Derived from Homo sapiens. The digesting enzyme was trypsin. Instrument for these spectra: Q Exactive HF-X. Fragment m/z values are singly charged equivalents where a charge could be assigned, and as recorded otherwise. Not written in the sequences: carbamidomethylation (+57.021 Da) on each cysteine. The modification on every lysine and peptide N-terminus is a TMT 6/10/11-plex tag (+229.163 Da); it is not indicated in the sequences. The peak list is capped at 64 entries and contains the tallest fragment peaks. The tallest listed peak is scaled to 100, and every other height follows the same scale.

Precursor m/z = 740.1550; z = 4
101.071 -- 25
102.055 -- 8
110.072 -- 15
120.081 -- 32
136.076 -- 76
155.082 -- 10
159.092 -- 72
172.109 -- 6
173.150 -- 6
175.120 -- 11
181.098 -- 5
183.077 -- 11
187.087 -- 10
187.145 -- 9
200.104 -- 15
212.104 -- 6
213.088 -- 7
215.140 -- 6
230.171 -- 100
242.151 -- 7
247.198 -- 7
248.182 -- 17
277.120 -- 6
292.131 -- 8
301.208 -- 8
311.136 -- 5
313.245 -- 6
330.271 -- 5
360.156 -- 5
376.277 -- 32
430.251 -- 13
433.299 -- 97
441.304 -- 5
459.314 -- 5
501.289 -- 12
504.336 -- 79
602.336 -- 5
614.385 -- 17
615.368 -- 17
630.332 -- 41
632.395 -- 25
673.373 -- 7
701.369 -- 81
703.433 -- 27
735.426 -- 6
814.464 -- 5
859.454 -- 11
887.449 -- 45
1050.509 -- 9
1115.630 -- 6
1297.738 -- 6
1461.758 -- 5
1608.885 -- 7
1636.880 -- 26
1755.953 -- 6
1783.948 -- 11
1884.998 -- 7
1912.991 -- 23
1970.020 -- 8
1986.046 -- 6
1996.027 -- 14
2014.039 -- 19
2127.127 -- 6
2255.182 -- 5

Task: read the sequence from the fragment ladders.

Converting the precursor at m/z 740.1550 (4+) to neutral mass gives 2956.591 Da.

Beginning at water plus a proton (19.018), read the y ions from the C-terminus:
y1 376.277: +357.259 = K(+229.16)
y2 433.299: +57.022 = G
y3 504.336: +71.037 = A
y4 632.395: +128.059 = Q
y5 703.433: +71.038 = A
What remains between the final y ion and the whole peptide (MH+)? 2254.17 = a gap, not read here

The b ions, taken from the N-terminus, build up from a proton (1.007):
b1 301.208: +300.201 = A with the terminal +229.16
b2 430.251: +129.043 = E
b3 501.289: +71.038 = A
b4 630.332: +129.043 = E
b5 701.369: +71.037 = A
b6 887.449: +186.080 = W
b7 1050.509: +163.060 = Y
b? 1636.880: +586.371 = a gap, not read here
b? 1783.948: +147.068 = F
b? 1912.991: +129.043 = E
b? 2014.039: +101.048 = T
b? 2127.127: +113.088 = L/I
b? 2255.182: +128.055 = Q

Partial sequence: AEAEAWY(586.371 Da)FETLQAQAGK. Read L as L or I.

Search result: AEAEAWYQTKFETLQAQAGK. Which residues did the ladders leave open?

- QTK(tmt): calculated 586.364, observed 586.371
Peptide mass: 2956.590 Da (calculated).

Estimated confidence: 0.99
Peak labels: 230.171 tag ion, 433.299 y2, 701.369 b5, 504.336 y3, 136.076 immonium Y, 159.092 immonium W, 887.449 b6, 630.332 b4, 120.081 immonium F, 376.277 y1, 703.433 y5, 1636.880 b10, 632.395 y4, 101.071 immonium Q, 1912.991 b12, 2014.039 b13, 615.368 y4-NH3, 614.385 y4-H2O, 200.104 int(QA), 1996.027 b13-H2O, 430.251 b2, 501.289 b3, 1783.948 b11, 859.454 a6, 1050.509 b7, 187.145 int(TL-CO), 102.055 immonium E, 301.208 b1, 292.131 int(YQ), 242.151 int(LQ), 673.373 a5, 1608.885 a10, 1884.998 a12, 735.426 int(TKFE), 1986.046 a13, 2127.127 b14, 277.120 int(FE), 215.140 int(TL), 172.109 int(QA-CO), 1755.953 a11, 441.304 int(TK-H2O), 2255.182 b15, 459.314 int(TK), 602.336 a4, 814.464 y6-NH3